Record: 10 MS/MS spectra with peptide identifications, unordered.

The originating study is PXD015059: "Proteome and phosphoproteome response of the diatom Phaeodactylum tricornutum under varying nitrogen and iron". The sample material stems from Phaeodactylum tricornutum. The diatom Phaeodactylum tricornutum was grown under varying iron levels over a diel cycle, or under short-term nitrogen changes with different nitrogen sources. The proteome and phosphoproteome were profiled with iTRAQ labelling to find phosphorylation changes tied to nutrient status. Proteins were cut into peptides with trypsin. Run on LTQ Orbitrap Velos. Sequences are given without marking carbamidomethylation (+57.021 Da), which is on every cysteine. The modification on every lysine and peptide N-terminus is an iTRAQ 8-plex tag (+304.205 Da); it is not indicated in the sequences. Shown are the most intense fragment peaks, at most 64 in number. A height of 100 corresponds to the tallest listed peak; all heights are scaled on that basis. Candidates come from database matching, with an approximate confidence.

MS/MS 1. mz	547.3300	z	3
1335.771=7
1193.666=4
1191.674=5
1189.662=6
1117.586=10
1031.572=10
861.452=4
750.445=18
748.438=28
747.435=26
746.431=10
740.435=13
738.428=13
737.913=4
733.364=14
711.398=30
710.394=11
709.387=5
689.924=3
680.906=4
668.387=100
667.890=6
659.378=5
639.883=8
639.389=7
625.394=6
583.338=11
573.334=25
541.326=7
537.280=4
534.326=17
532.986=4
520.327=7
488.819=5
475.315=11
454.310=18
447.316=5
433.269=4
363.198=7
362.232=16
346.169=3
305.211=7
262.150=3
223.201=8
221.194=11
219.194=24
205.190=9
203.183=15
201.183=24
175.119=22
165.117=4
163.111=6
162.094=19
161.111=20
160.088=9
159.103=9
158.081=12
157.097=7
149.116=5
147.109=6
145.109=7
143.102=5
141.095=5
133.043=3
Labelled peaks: 133.04 C(cam) immonium; 175.12 y1; 262.15 y2; 305.21 tag ion; 346.17 y3-NH3; 362.23 b1; 363.20 y3; 447.32 a2; 454.31 b3²⁺; 475.32 b2; 534.33 b4²⁺; 541.33 prec-H2O³⁺; 573.33 y5; 583.34 y7²⁺; 639.39 b6²⁺; 639.88 y8²⁺; 680.91 b7-H2O²⁺; 689.92 b7²⁺; 733.36 y6
Rank 1: GIKCPLTSR
ID confidence: 99%
Modified residues: only the fixed ones; Molecular formula: C57[13C]14H126N20[15N]2O19S; Error: -1.2 ppm

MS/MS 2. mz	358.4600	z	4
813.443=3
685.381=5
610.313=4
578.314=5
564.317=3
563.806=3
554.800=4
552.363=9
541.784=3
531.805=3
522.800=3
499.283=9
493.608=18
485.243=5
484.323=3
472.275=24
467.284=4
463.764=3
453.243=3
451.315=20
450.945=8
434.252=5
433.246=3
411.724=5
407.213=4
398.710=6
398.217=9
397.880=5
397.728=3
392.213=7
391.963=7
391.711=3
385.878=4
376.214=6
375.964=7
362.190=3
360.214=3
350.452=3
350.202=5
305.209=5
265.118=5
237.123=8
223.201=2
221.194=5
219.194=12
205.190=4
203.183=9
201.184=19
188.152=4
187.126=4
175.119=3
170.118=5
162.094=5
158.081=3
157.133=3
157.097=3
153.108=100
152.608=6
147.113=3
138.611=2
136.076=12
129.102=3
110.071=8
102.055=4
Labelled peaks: 102.06 E immonium; 110.07 H immonium; 175.12 y1; 398.71 y6-NH3²⁺; 433.25 b5-H2O²⁺; 434.25 b1; 463.76 y7²⁺; 467.28 y8-CH4SO²⁺; 484.32 y4-CH4SO; 499.28 y8²⁺; 685.38 y5; 813.44 y6
Rank 1: EAIQHM[Oxidation]IIR
ID confidence: 90%
Modified residues: oxidation on M6; Molecular formula: C55[13C]7H107N18[15N]O17S; Error: +6.3 ppm

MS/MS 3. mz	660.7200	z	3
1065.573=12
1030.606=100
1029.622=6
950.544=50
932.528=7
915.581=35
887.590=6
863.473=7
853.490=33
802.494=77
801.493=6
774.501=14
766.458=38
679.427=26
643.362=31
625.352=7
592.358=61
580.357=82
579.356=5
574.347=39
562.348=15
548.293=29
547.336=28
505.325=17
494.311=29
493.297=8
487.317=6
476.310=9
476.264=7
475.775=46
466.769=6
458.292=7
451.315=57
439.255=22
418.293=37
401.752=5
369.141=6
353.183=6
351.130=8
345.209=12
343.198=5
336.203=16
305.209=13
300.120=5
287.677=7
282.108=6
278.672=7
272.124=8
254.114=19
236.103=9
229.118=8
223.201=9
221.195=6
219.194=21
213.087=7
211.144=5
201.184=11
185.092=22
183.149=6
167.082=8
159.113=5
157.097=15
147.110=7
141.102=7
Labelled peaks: 157.10 int SP-CO; 167.08 int SP-H2O; 183.15 int PL-CO; 185.09 int SP; 211.14 int PL; 213.09 int DP; 229.12 int LD; 254.11 int SSP-H2O; 272.12 int SSP; 282.11 int DPS-H2O; 300.12 int DPS; 305.21 tag ion; 418.29 b1; 439.26 int PLLD; 451.32 y1; 466.77 y6-H2O²⁺; 475.78 y6²⁺; 487.32 b2-H2O; 505.33 b2; 562.35 y2-H2O; 574.35 b3-H2O; 580.36 y2; 592.36 b3; 679.43 y3; 766.46 y4; 774.50 a5; 802.49 b5; 853.49 y5; 915.58 b6; 932.53 y6-H2O; 950.54 y6; 1030.61 b7; 1065.57 y7
Rank 1: LSSPLLDPSSVEK
ID confidence: 99%
Modified residues: only the fixed ones; Molecular formula: C74[13C]14H150N20[15N]2O28; Error: -0.9 ppm

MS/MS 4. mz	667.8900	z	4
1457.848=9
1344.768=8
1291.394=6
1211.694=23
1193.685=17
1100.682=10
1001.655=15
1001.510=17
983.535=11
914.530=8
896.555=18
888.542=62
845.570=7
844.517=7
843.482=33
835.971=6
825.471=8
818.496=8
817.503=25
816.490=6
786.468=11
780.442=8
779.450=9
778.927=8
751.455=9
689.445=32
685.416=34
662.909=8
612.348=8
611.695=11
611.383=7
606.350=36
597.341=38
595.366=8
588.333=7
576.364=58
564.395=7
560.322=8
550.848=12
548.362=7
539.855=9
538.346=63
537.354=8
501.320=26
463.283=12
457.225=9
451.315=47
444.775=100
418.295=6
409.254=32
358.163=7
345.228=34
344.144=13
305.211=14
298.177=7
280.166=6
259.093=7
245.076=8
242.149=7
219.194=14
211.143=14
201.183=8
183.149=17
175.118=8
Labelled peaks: 183.15 int LP-CO; 211.14 int LP; 242.15 int LQ; 245.08 int DE; 280.17 int PIS-H2O; 298.18 int PIS; 305.21 tag ion; 344.14 int VDE; 451.32 y1; 457.23 int LVDE; 463.28 b2; 538.35 y2; 548.36 a3; 576.36 b3; 597.34 y9-H2O²⁺; 606.35 y9²⁺; 685.42 y3; 689.45 b4; 786.47 y4; 817.50 b5; 825.47 y5-H2O; 843.48 y5; 888.54 b6; 914.53 y6; 983.54 y7-H2O; 1100.68 b8; 1193.69 y9-H2O; 1211.69 y9; 1344.77 b10; 1457.85 b11
Rank 1: SALLQALVDELPISAGTFSK
ID confidence: 99%
Modified residues: only the fixed ones; Molecular formula: C107[13C]14H202N28[15N]2O36; Error: +0.0 ppm

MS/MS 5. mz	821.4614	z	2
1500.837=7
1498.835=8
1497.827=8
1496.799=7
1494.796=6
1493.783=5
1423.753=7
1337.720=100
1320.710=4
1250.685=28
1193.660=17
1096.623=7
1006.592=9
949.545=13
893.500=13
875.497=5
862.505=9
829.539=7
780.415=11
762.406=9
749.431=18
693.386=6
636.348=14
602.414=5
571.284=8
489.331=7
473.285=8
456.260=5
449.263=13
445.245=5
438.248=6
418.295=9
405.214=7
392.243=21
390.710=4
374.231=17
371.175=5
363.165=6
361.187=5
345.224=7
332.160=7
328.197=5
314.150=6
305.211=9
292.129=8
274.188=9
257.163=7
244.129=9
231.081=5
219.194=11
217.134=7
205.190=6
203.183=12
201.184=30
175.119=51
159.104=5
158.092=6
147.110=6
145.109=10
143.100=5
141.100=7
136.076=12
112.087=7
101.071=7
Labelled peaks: 101.07 Q immonium; 112.09 R-NH3 immonium; 136.08 Y immonium; 158.09 y1-NH3; 175.12 y1; 257.16 y2-NH3; 274.19 y2; 292.13 int YQ; 305.21 tag ion; 314.15 int PFS-H2O; 328.20 y3-NH3; 332.16 int PFS; 345.22 y3; 363.17 int YQA; 392.24 b1; 405.21 int LYQ; 445.25 int PFSI; 449.26 b2; 456.26 y4-NH3; 473.29 y4; 636.35 y5; 693.39 b4; 749.43 y6; 762.41 b5-H2O; 780.42 b5; 862.51 y7; 875.50 b6-H2O; 893.50 b6; 949.55 y8; 1006.59 b7; 1096.62 y9; 1193.66 y10; 1250.69 y11
Rank 1: SGPFSILYQAVR
ID confidence: 99%
Modified residues: only the fixed ones; Molecular formula: C69[13C]7H120N19[15N]O20; Error: -6.7 ppm

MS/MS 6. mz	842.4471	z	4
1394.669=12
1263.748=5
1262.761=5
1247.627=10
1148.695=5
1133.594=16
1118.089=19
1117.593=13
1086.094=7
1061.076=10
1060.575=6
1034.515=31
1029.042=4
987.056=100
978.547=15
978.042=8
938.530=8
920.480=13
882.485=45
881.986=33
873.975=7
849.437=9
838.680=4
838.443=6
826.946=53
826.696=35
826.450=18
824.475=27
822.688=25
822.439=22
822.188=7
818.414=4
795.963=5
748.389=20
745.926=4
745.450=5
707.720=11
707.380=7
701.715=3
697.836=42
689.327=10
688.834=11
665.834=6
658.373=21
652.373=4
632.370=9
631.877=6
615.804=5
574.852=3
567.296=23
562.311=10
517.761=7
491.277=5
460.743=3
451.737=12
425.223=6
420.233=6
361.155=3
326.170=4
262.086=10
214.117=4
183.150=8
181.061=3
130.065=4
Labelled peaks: 214.12 int NV; 262.09 int NM[Oxidation]; 326.17 int PID; 361.16 int VNM[Oxidation]; 420.23 b1; 491.28 b2; 562.31 b3; 574.85 y8²⁺; 631.88 y9²⁺; 658.37 y16³⁺; 707.38 y17³⁺; 707.72 y17³⁺ 13C; 745.45 y11²⁺; 748.39 b4; 795.96 y12²⁺; 824.48 y13²⁺; 826.45 prec-CH4SO⁴⁺; 826.70 prec-CH4SO⁴⁺ 13C; 826.95 prec-CH4SO⁴⁺ 13C2; 849.44 b5; 881.99 y14²⁺; 882.49 y14²⁺ 13C; 920.48 b6; 938.53 y15²⁺; 978.04 y16-H2O²⁺; 978.55 y16-NH3²⁺; 987.06 y16²⁺; 1034.52 b7; 1060.58 y17²⁺; 1061.08 y17²⁺ 13C; 1117.59 y18²⁺; 1118.09 y18²⁺ 13C; 1133.59 b8; 1148.70 y8; 1247.63 b9; 1262.76 y9; 1394.67 b10
Rank 1: DAAWTANVNM[Oxidation]PIDGTNINGANVSIKR
ID confidence: 99%
Modified residues: oxidation on M10; Molecular formula: C130[13C]14H236N42[15N]2O46S; Error: -0.5 ppm

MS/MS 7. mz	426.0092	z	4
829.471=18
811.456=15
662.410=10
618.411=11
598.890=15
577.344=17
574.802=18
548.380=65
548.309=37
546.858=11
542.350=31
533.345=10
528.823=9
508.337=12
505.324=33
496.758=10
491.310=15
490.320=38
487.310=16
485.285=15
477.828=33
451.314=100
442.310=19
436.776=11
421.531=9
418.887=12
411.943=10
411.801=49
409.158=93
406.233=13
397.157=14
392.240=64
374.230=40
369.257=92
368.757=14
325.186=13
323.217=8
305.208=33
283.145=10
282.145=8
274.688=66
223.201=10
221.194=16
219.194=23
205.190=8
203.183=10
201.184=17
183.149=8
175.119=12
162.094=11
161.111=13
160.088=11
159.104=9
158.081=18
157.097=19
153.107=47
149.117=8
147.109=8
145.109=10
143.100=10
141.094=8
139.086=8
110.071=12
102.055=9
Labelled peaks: 274.69 y2²⁺; 282.15 int PPS; 305.21 tag ion; 325.19 int PIN; 392.24 b1; 436.78 y5²⁺; 451.31 y1; 491.31 b2; 528.82 y7²⁺; 577.34 y8²⁺; 662.41 y3; 811.46 b6-H2O; 829.47 b6
Rank 1: SVGPPSPINPK
ID confidence: 99%
Modified residues: only the fixed ones; Molecular formula: C63[13C]14H129N19[15N]2O21; Error: -0.3 ppm

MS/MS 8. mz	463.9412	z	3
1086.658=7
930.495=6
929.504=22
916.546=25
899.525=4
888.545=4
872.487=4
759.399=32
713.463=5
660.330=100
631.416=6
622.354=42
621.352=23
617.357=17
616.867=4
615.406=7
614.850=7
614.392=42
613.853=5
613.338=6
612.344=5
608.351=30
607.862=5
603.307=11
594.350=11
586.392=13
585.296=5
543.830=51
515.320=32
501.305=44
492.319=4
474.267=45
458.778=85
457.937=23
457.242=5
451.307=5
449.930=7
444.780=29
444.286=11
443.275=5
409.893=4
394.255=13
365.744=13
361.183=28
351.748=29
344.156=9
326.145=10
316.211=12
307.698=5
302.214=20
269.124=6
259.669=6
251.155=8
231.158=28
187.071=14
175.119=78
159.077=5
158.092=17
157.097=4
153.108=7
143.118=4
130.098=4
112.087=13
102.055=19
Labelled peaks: 102.06 E immonium; 112.09 R-NH3 immonium; 157.10 int VG; 158.09 y1-NH3; 159.08 int GE-CO; 175.12 y1; 187.07 int GE; 231.16 b1²⁺; 251.16 b2-NH3²⁺; 259.67 b2²⁺; 307.70 b3-NH3²⁺; 316.21 b3²⁺; 344.16 y3-NH3; 361.18 y3; 365.74 b4²⁺; 394.26 b5²⁺; 457.24 y4-NH3; 457.94 prec-H2O³⁺; 458.78 b6²⁺; 474.27 y4; 501.31 b2-NH3; 515.32 b7²⁺; 543.83 b8²⁺; 585.30 y5-H2O; 603.31 y5; 608.35 b9²⁺; 614.39 b3-NH3; 631.42 b3; 660.33 y6; 713.46 b4-NH3; 759.40 y7; 872.49 y8; 899.53 b6-NH3; 916.55 b6; 929.50 y9; 1086.66 b8
Rank 1: RGLVGELGER
ID confidence: 99%
Modified residues: only the fixed ones; Molecular formula: C52[13C]7H104N19[15N]O18; Error: -1.8 ppm

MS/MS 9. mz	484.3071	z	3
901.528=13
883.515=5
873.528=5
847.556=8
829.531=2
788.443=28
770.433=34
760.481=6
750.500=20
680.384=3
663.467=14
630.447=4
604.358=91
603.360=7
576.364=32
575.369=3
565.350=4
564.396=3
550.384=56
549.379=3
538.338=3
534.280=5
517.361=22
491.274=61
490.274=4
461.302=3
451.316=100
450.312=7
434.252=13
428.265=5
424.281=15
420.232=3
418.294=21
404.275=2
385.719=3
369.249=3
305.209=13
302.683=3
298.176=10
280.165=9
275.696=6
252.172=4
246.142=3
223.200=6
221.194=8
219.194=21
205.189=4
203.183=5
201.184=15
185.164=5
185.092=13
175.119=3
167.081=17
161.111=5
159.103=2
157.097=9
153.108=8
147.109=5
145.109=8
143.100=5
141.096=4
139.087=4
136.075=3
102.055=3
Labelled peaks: 102.06 E immonium; 157.10 int PS-CO; 167.08 int PS-H2O; 185.09 int PS; 275.70 y2²⁺; 280.17 int LPS-H2O; 298.18 int LPS; 305.21 tag ion; 424.28 y5²⁺; 434.25 b1; 451.32 y1; 491.27 b2; 550.38 y2; 576.36 a3; 604.36 b3; 663.47 y3; 750.50 y4; 770.43 b5-H2O; 788.44 b5; 847.56 y5; 873.53 a6; 883.52 b6-H2O; 901.53 b6
Rank 1: EGLPSLVK
ID confidence: 99%
Modified residues: only the fixed ones; Molecular formula: C52[13C]14H115N15[15N]2O18; Error: -1.5 ppm

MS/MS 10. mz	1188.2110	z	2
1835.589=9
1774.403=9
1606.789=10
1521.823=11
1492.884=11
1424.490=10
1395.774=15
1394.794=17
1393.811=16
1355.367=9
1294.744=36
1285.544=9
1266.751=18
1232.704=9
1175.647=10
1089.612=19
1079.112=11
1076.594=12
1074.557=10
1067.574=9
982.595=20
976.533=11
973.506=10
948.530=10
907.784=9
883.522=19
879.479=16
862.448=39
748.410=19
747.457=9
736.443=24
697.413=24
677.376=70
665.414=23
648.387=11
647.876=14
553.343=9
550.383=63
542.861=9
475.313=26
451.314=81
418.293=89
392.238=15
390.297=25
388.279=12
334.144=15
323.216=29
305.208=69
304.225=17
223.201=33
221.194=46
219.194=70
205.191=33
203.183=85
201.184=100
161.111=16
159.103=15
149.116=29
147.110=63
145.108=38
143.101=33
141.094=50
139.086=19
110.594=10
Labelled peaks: 305.21 tag ion; 390.30 a1; 418.29 b1; 451.31 y1; 475.31 b2; 550.38 y2; 647.88 b7²⁺; 648.39 y3-NH3; 665.41 y3; 677.38 b4; 697.41 b8²⁺; 736.44 y4; 748.41 b5; 862.45 b6; 883.52 y5; 982.60 y6; 1266.75 a7; 1294.74 b7; 1393.81 b8; 1492.88 b9
Rank 1: IGSDANKVVFADVK
ID confidence: 99%
Modified residues: only the fixed ones; Molecular formula: C86[13C]21H179N26[15N]3O30; Error: +3.6 ppm